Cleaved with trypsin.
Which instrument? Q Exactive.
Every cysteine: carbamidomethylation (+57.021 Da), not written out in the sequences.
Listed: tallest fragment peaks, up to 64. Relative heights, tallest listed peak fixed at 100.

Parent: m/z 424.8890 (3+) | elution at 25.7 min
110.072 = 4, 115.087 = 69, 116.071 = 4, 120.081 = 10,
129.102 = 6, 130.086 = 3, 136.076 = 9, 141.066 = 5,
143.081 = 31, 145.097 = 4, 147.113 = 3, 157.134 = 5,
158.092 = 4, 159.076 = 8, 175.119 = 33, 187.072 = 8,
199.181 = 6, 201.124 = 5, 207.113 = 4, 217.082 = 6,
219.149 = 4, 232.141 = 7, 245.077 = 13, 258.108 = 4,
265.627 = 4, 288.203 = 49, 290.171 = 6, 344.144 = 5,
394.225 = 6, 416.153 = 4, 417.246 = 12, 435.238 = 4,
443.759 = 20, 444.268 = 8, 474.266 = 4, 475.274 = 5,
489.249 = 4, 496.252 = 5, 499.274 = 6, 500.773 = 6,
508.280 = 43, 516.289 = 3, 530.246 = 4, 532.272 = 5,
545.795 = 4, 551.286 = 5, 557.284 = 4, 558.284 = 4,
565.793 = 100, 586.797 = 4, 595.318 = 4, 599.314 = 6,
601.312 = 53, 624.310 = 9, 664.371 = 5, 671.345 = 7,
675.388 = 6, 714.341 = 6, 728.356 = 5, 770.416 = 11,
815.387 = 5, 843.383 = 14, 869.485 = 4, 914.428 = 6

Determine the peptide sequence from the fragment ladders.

Precursor: m/z 424.8890; charge: 3+; neutral mass: 1271.645 Da.

y series (read from the C-terminus; start 19.018, water plus a proton):
y1 175.119: +156.101 = R
y2 288.203: +113.084 = L/I
y3 417.246: +129.043 = E
y4 532.272: +115.026 = D
Final y -> MH+: 740.38 = a gap that this step does not resolve

From the N-terminus, the b series, with one proton (1.007) as its origin:
b2 143.081: +142.074 = a mass that would fit A + A
b3 258.108: +115.027 = D

Given the precursor mass, the b ion at 258.108 and the y ion at 532.272 break bonds that are 483.28 apart: a gap that this step does not resolve

Reading, N- to C-terminus: (142.074 Da)D(483.28 Da)DELR (unresolved stretches are given as masses). L = Leu or Ile.

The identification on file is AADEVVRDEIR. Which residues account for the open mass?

AA weighs 142.074, for the gap of 142.074.
EVVR weighs 483.281, for the gap of 483.28.
Peptide mass: 1271.647 Da (calculated).

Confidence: 0.99
Peaks accounted for: 175.119 [y1]; 288.203 [y2]; 417.246 [y3]; 532.272 [y4]; 394.225 [y6^2]; 443.759 [y7^2]; 508.280 [y8^2]; 565.793 [y9^2]; 601.312 [y10^2]; 143.081 [b2]; 258.108 [b3]; 158.092 [y1-NH3]; 671.345 [y5-NH3]; 770.416 [y6-NH3]; 869.485 [y7-NH3]; 499.274 [y8-H2O^2]; 557.284 [y9-NH3^2]; 115.087 [a2]; 159.076 [internal AD-CO]; 187.072 [internal AD]; 217.082 [internal DE-CO]; 245.077 [internal DE]; 344.144 [internal DEV]